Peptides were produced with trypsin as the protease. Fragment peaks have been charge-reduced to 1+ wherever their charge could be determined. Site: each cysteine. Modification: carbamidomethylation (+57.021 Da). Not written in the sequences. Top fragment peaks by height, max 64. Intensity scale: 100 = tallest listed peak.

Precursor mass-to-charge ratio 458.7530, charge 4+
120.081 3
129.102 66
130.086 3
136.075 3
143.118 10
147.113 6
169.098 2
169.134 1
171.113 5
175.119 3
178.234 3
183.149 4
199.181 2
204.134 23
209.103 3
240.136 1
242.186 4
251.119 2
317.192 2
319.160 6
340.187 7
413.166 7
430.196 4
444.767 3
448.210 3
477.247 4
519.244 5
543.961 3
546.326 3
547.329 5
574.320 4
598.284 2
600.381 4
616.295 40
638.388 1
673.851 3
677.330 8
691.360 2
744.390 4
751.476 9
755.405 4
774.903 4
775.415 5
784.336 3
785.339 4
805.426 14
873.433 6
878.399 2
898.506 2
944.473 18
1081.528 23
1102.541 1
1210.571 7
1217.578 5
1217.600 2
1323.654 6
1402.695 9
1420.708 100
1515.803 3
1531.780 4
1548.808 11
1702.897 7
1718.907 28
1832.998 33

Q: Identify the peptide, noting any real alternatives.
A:
1. LGLKPLEHAEKPAEDGK | 0.99

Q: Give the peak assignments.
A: 129.102 = y1-H2O, 130.086 = y1-NH3, 143.118 = a2, 147.113 = y1, 169.098 = internal-PA, 171.113 = b2, 204.134 = y2, 209.103 = internal-HA, 242.186 = internal-LK, 251.119 = y5-H2O^2+, 319.160 = y3, 340.187 = internal-PLE, 413.166 = internal-PAED, 430.196 = y4-H2O, 444.767 = b8^2+, 477.247 = internal-PLEH, 519.244 = y5, 598.284 = y6-H2O, 616.295 = y6, 677.330 = internal-PLEHAE, 744.390 = y7, 751.476 = b7, 774.903 = y14^2+, 873.433 = y8, 944.473 = y9, 1081.528 = y10, 1210.571 = y11, 1323.654 = y12, 1402.695 = y13-H2O, 1420.708 = y13, 1531.780 = y14-NH3, 1548.808 = y14, 1718.907 = y16

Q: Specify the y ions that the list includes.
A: y1, y2, y3, y5, y6, y7, y8, y9, y10, y11, y12, y13, y14 and y16.

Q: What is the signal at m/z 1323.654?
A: The ion observed at m/z 1323.654 is y12. It represents the last 12 residues (LEHAEKPAEDGK), charge 1+.